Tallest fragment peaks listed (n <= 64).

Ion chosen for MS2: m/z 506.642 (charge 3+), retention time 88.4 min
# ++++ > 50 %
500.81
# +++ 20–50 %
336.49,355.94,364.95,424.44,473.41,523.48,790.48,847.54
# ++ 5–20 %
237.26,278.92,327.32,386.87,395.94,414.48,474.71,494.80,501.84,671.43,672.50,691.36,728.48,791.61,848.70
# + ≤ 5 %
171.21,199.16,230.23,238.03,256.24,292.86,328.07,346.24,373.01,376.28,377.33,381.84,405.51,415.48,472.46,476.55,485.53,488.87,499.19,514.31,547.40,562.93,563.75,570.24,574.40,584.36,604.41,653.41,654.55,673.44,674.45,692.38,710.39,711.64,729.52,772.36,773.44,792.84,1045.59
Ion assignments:
237.26: y2^2
336.49: y4^2
355.94: y5-18^2
364.95: y5^2
376.28: y1
386.87: b6-18^2
395.94: b6^2
414.48: y6^2
424.44: b7^2
473.41: y2
500.81: p-18^3
523.48: b9^2
547.40: b3
604.41: b4
653.41: y4-18
654.55: y4-18 iso1
671.43: y4
672.50: y4 iso1
691.36: b5
692.38: b5 iso1
728.48: y5
729.52: y5 iso1
790.48: b6
791.61: b6 iso1
847.54: b7
848.70: b7 iso1
1045.59: b9
Top candidate: [TMT6plex]-FVAGSVGPTPK[TMT6plex] 99%
Chemical formula: C65[13C]8H118N14[15N]2O18; Monoisotopic mass: 1516.9019 Da; Explained intensity: 80%; Cleavages seen: 7 of 10; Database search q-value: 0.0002; From protein: Methionine synthase (PAPYR_5128, A0ABQ8UIL1); Location: 131-141; Protein's organism: Paratrimastix pyriformis; Precursor neutral mass: 1516.904 Da

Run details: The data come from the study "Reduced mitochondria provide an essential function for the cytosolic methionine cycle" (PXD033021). Source organism: Paratrimastix pyriformis. Protease used: trypsin. Run on Orbitrap Fusion, fragmented with CID. MS2 resolution: low (0.5 m/z tolerance).